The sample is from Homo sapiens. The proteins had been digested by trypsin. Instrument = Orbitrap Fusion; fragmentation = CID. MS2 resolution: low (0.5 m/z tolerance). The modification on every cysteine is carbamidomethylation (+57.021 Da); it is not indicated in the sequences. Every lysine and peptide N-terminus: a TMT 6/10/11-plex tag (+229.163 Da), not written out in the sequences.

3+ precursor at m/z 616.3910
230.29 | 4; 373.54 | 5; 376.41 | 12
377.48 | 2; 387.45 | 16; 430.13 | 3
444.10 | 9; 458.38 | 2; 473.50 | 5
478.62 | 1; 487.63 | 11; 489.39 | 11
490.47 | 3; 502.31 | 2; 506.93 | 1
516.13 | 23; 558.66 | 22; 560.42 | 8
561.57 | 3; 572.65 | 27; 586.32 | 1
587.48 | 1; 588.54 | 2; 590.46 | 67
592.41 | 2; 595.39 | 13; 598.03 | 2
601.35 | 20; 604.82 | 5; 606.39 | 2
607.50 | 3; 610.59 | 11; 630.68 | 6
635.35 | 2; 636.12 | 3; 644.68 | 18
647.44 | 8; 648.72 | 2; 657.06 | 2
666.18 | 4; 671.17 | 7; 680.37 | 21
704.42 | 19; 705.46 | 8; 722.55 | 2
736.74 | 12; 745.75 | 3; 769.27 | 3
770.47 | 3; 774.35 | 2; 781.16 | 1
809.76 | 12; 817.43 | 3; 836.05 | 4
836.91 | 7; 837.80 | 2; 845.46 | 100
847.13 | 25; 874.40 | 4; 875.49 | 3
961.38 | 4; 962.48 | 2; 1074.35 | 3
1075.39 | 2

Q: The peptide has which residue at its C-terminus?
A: Lysine, i.e. K.

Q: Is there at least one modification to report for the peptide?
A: No, nothing to report.

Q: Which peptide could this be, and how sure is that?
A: GKELSGLGSALK
P(correct): 0.99

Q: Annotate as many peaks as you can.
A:
- y1, 376.41
- y1 13C, 377.48
- b3++, 387.45
- b4++, 444.10
- b5++, 487.63
- y2, 489.39
- y2 13C, 490.47
- b6++, 516.13
- y3, 560.42
- y3 13C, 561.57
- b7++, 572.65
- b8++, 601.35
- prec-H2O+++, 610.59
- b9++, 644.68
- y4, 647.44
- b10++, 680.37
- y5, 704.42
- y5 13C, 705.46
- b11++, 736.74
- y6, 817.43

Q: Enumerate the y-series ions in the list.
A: y1, y2, y3, y4, y5 and y6.

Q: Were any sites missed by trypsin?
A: After K2; 1 in total.

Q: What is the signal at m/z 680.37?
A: Ion b10++ is the peak at m/z 680.37: the first 10 residues (GKELSGLGSA), charge 2+.

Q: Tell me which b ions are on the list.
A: b3, b4, b5, b6, b7, b8, b9, b10 and b11.